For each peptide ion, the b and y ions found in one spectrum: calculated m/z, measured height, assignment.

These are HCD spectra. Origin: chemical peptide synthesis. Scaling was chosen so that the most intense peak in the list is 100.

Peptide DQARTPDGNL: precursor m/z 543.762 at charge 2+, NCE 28
(132.10, 34%) "y1"
(244.09, 100%) "b2"
(246.14, 18%) "y2"
(303.17, 5%) "y3"
(315.13, 14%) "b3"
(335.17, 2%) "b6²⁺"
(392.68, 7%) "b7²⁺"
(421.19, 11%) "b8²⁺"
(471.23, 32%) "b4"
(478.22, 43%) "b9²⁺"
(515.25, 26%) "y5"
(572.28, 46%) "b5"
(616.29, 14%) "y6"
(669.33, 4%) "b6"
(772.39, 23%) "y7"
(784.36, 34%) "b7"
(841.38, 56%) "b8"
(843.43, 81%) "y8"
(955.42, 64%) "b9"

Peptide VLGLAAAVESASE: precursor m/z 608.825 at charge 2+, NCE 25
(148.06, 63%) "y1"
(213.16, 26%) "b2"
(235.09, 100%) "y2"
(270.18, 13%) "b3"
(306.13, 9%) "y3"
(383.27, 6%) "b4"
(393.16, 16%) "y4"
(454.30, 8%) "b5"
(522.20, 21%) "y5"
(525.34, 17%) "b6"
(596.38, 31%) "b7"
(621.27, 15%) "y6"
(692.31, 7%) "y7"
(695.45, 21%) "b8"
(763.35, 6%) "y8"
(824.49, 18%) "b9"
(834.38, 9%) "y9"
(911.52, 8%) "b10"
(982.56, 8%) "b11"
(1004.49, 10%) "y11"
(1069.59, 5%) "b12"

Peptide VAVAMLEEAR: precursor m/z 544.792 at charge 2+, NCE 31
(171.11, 77%) "b2"
(175.12, 16%) "y1"
(246.16, 11%) "y2"
(270.18, 31%) "b3"
(341.22, 12%) "b4"
(374.69, 5%) "y6²⁺"
(375.20, 10%) "y3"
(410.21, 1%) "y7²⁺"
(459.74, 4%) "y8²⁺"
(472.26, 2%) "b5"
(504.24, 28%) "y4"
(617.33, 51%) "y5"
(714.39, 1%) "b7"
(748.37, 67%) "y6"
(819.40, 100%) "y7"
(918.47, 48%) "y8"
(989.51, 17%) "y9"

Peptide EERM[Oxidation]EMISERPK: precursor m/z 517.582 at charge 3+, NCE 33
(147.11, 4%) "y1"
(244.17, 4%) "y2"
(308.67, 9%) "y5²⁺"
(346.14, 9%) "b5²⁺"
(365.22, 4%) "y6²⁺"
(400.27, 5%) "y3"
(411.66, 4%) "b6²⁺"
(415.19, 1%) "b3"
(430.74, 1%) "y7²⁺"
(529.31, 11%) "y4"
(562.23, 2%) "b4"
(616.34, 100%) "y5"
(646.83, 3%) "y10²⁺"
(654.29, 2%) "b10²⁺"
(691.27, 28%) "b5"
(702.82, 1%) "b11²⁺"
(711.35, 1%) "y11²⁺"
(729.43, 35%) "y6"
(822.31, 26%) "b6"
(860.47, 3%) "y7"
(935.40, 2%) "b7"